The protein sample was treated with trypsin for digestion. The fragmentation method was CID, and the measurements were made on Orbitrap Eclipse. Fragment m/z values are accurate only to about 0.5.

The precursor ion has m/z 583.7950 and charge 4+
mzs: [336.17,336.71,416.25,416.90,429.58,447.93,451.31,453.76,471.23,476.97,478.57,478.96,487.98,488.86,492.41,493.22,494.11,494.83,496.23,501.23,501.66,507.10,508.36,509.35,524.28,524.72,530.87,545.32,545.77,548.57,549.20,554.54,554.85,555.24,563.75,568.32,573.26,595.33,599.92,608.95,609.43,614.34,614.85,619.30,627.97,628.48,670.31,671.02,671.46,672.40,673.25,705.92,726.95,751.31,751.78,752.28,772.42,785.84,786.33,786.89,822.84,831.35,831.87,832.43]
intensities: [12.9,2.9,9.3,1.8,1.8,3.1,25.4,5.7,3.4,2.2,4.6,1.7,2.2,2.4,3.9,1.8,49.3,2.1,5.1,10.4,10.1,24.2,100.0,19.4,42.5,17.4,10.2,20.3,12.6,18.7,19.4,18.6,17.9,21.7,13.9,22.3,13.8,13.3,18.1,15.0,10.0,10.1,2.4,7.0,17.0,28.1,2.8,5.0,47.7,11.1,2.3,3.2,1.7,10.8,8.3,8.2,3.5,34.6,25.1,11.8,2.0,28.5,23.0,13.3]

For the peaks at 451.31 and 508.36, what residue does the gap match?
With a residue mass of 57.02, glycine (G) matches the gap of 57.05.

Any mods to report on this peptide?
Yes. Modification entry: a TMTpro tag on the N-terminus, carbamidomethylation on C3, carbamidomethylation on C9, carbamidomethylation on C10 and a TMTpro tag on K13.

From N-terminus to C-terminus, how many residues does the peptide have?
The peptide is 13 residues long.

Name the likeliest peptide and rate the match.
[+304.2071]-RHC[+57.0215]VQLENC[+57.0215]C[+57.0215]YGK[+304.2071] [high, 99%]

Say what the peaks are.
{"y1": 451.31, "y2": 508.36, "y3": 671.46, "y3(2+)": 336.17, "y4(2+)": 416.25, "y5(2+)": 496.23, "b7(2+)": 614.34, "b9(2+)": 751.31, "b10(2+)": 831.87, "y2+i": 509.35, "y3+i": 672.40}

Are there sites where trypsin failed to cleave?
The number of missed sites is 1: after R1.

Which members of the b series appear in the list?
b7, b9 and b10.

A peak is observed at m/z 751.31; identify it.
Ion b9(2+) is the peak at m/z 751.31: the first 9 residues (RHCVQLENC), charge 2+.